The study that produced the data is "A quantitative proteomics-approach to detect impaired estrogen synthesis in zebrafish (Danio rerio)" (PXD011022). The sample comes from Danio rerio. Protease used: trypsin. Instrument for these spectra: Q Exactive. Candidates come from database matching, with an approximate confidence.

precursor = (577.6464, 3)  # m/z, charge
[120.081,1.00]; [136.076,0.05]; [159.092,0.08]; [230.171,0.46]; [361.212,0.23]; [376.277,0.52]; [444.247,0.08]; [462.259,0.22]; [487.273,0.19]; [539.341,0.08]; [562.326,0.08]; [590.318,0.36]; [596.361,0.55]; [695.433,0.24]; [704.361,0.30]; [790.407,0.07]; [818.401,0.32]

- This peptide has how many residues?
  Residues: 11.

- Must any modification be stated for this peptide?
  Yes, the peptide bears a TMT 6/10/11-plex tag on the N-terminus and a TMT 6/10/11-plex tag on K11.

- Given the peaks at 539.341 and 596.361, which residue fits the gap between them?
  Taking the difference yields 57.020, in agreement with glycine (G), residue mass 57.021.

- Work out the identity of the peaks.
  120.08 (immonium F), 596.36 (y3), 376.28 (y1), 230.17 (intact tag), 590.32 (b3), 818.40 (b5), 704.36 (b4), 695.43 (y4), 361.21 (b1), 462.26 (b2), 444.25 (b2-H2O), 539.34 (y2), 562.33 (a3), 790.41 (a5), 136.08 (immonium Y)

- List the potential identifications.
  [TMT6plex]-MTQNNFAVGYK[TMT6plex] (confidence 0.99)

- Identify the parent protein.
  Non-selective voltage-gated ion channel VDAC2 (vdac2, Q8AWD0), residues 164 to 174.

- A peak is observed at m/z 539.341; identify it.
  You are looking at y2 at m/z 539.341, which corresponds to the last 2 residues (YK), charge 1+.